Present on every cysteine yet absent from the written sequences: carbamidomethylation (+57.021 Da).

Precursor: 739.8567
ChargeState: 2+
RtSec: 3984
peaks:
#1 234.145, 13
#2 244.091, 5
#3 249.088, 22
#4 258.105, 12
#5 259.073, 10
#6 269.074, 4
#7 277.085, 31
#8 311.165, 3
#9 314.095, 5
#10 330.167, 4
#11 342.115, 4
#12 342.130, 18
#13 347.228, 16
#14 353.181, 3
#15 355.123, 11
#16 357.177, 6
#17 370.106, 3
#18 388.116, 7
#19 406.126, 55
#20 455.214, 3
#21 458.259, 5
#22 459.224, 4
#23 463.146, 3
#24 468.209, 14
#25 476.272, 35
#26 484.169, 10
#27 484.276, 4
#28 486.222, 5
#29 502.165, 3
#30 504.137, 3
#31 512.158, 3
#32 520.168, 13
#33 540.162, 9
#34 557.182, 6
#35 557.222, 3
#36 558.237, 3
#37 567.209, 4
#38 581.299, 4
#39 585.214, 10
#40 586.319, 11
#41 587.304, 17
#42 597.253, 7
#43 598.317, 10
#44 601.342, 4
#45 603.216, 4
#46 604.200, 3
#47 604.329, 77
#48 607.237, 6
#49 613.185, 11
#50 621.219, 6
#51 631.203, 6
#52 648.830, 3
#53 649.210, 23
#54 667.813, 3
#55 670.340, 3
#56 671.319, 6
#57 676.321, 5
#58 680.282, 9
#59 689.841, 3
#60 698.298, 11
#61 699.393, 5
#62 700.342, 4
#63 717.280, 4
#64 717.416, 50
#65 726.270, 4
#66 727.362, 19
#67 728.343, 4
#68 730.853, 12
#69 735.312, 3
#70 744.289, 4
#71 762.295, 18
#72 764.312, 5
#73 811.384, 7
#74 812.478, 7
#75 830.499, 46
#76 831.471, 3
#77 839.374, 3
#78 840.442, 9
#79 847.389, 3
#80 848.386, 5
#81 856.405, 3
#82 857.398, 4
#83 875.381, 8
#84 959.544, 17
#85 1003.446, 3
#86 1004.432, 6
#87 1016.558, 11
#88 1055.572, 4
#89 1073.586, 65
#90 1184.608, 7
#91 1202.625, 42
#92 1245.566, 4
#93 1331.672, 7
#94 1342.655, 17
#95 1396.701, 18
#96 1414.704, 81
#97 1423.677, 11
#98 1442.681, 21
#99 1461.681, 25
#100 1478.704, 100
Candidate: M[Oxidation]EEGGELLQEISK
Certainty: almost certain
PTMs: oxidation on M1; Mass error: +1.2 ppm; Matched intensity: 65%; Bonds covered: 11 of 12; Protein: Stress response protein ish1 (ish1, Q9Y7X6); Residues: 279-291; Measured neutral mass: 1477.699 Da; Order not fixed by the main ion series: S12-K13
Fragment assignments:
y2	234.145
internal EGG	244.091
a2	249.088
b2-H2O	259.073
b2	277.085
internal EIS	330.167
b3-CH4SO	342.130
y3	347.228
internal GGEL	357.177
b3-H2O	388.116
b3	406.126
y4-H2O	458.259
b4	463.146
y4	476.272
internal ELLQ	484.276
b5-H2O	502.165
b5	520.168
b6-CH4SO	585.214
y5-H2O	586.319
y5-NH3	587.304
y5	604.329
a6	621.219
b6-H2O	631.203
b6	649.210
b7-CH4SO	698.298
y6-H2O	699.393
y6	717.416
precursor-H2O++	730.853
b7-H2O	744.289
b7	762.295
b8-CH4SO	811.384
y7-H2O	812.478
y7	830.499
a8	847.389
b8	875.381
y8	959.544
b9	1003.446
y9	1016.558
y10-H2O	1055.572
y10	1073.586
y11-H2O	1184.608
y11	1202.625
b11	1245.566
y12	1331.672
precursor	1478.704

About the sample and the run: The biological source of the sample is Schizosaccharomyces pombe 927. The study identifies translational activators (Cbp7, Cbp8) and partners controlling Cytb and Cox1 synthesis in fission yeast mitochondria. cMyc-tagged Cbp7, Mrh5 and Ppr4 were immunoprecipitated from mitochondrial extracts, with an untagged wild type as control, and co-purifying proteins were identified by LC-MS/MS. Sample details: material: mitochondria; extract: anti-cMyc immunoprecipitate. Digested with trypsin. Acquisition was done on timsTOF Pro.